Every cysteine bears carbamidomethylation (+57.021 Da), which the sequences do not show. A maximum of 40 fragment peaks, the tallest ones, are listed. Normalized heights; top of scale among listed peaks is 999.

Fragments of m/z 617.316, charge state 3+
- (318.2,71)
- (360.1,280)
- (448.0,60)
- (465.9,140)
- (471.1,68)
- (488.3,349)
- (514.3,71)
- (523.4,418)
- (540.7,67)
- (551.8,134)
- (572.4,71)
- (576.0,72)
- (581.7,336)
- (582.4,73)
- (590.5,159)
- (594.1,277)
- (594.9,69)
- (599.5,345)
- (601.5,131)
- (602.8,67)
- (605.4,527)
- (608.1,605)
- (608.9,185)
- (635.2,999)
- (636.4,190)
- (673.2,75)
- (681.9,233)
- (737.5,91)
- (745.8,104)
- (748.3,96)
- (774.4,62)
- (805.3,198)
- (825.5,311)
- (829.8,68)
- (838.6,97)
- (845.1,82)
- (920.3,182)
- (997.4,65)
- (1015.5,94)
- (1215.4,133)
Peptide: TVKHFSTEDGIFQGQR, 99%
Mods: none
Chemical formula: C81H124N24O26
Theoretical neutral mass: 1848.9119 Da
Intensity explained: 63%
Bond coverage: 10 of 15
Protein match: WD repeat-containing protein 74 (WDR74, Q6RFH5)
Order taken from the database: T1-V2, K3-S6, T7-E8
What each peak is:
- (318.2,71) [y5++]
- (360.1,280) [y3]
- (448.0,60) [?]
- (465.9,140) [b8++]
- (471.1,68) [y4-NH3]
- (488.3,349) [y4]
- (514.3,71) [b9-H2O++]
- (523.4,418) [b9++]
- (540.7,67) [?]
- (551.8,134) [b10++]
- (572.4,71) [?]
- (576.0,72) [y10++]
- (581.7,336) [?]
- (582.4,73) [?]
- (590.5,159) [?]
- (594.1,277) [?]
- (594.9,69) [?]
- (599.5,345) [?]
- (601.5,131) [?]
- (602.8,67) [?]
- (605.4,527) [?]
- (608.1,605) [b11++]
- (608.9,185) [?]
- (635.2,999) [y5]
- (636.4,190) [y5 isotope]
- (673.2,75) [?]
- (681.9,233) [b12++]
- (737.5,91) [?]
- (745.8,104) [b13++]
- (748.3,96) [y6]
- (774.4,62) [b14++]
- (805.3,198) [y7]
- (825.5,311) [y14++]
- (829.8,68) [?]
- (838.6,97) [b15++]
- (845.1,82) [?]
- (920.3,182) [y8]
- (997.4,65) [?]
- (1015.5,94) [?]
- (1215.4,133) [b11]

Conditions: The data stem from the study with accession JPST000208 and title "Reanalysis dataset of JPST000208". Species of origin: Homo sapiens. Enzymatic digestion was performed using trypsin. Data acquired on LTQ Orbitrap Velos. Fragment m/z values are accurate only to about 0.5.